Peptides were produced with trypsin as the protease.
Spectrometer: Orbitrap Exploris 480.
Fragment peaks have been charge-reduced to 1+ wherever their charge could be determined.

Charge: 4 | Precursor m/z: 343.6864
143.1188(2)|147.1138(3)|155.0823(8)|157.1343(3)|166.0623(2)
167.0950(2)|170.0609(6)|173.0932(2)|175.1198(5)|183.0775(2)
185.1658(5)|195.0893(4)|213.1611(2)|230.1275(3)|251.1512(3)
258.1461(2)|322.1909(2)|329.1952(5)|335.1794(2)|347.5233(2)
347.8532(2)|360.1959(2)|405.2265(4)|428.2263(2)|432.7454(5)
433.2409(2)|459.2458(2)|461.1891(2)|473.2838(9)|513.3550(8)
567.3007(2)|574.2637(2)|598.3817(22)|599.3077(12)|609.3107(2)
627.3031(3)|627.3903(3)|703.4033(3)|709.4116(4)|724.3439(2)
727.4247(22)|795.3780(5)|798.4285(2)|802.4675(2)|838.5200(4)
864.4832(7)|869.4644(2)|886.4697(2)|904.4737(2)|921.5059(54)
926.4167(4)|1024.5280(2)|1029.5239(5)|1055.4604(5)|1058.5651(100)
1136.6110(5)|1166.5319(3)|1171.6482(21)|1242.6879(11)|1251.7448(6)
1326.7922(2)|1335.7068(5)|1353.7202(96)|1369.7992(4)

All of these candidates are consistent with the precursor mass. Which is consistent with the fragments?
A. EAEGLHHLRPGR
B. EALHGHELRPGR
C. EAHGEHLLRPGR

EALHGHELRPGR, listed as B. How many b and y ions match? 6 for A, 11 for B and 6 for C.

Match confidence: almost certain
Assignments: 155.0823: int PG, 167.0950: int HG-CO, 173.0932: a(2), 175.1198: y(1), 183.0775: b(2)-H2O, 195.0893: int HG, 251.1512: int LH, 322.1909: int ALH, 329.1952: y(3), 432.7454: y(7)^2, 461.1891: int HGHE, 598.3817: y(5), 599.3077: b(11)^2, 627.3031: b(6)-H2O, 709.4116: y(6)-H2O, 727.4247: y(6), 864.4832: y(7), 904.4737: y(8)-NH3, 921.5059: y(8), 1058.5651: y(9), 1171.6482: y(10), 1242.6879: y(11)